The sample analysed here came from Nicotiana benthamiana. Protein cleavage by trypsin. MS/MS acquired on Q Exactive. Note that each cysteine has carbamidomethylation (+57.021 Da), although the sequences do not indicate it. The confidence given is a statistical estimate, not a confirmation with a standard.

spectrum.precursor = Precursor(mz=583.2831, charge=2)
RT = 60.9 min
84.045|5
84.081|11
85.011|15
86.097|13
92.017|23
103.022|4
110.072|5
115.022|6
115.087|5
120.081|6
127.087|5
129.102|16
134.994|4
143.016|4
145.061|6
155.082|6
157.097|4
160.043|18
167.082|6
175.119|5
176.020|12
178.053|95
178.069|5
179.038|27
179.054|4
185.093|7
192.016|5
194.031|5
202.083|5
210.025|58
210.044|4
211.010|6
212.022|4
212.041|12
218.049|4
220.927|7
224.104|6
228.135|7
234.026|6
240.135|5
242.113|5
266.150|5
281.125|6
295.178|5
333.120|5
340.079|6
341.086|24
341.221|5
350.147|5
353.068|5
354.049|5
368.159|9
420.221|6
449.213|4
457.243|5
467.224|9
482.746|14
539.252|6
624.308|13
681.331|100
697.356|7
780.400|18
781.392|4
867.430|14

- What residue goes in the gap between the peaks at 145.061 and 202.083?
  The residue matching the gap of 57.022 is glycine (G), residue mass 57.021.

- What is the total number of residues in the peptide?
  The peptide is 13 residues long.

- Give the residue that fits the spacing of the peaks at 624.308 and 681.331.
  The observed gap, 57.023, agrees with the residue mass of glycine (G), 57.021.

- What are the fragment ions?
  - 175.119: y1 +R
- 420.221: y4 +SSA
- 624.308: y6 +GF
- 681.331: y7 +G
- 780.400: y8 +V
- 867.430: y9 +S
- 482.746: y10++ +P
- 145.061: b2 +SG
- 202.083: b3 +G
- 281.125: b4-H2O
- 368.159: b5-H2O
- 467.224: b6-H2O
- 224.104: int. GPS-H2O
- 242.113: int. GPS
- 120.081: imm. F

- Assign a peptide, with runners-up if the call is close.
  SGGPSVGGFSSAR, 0.99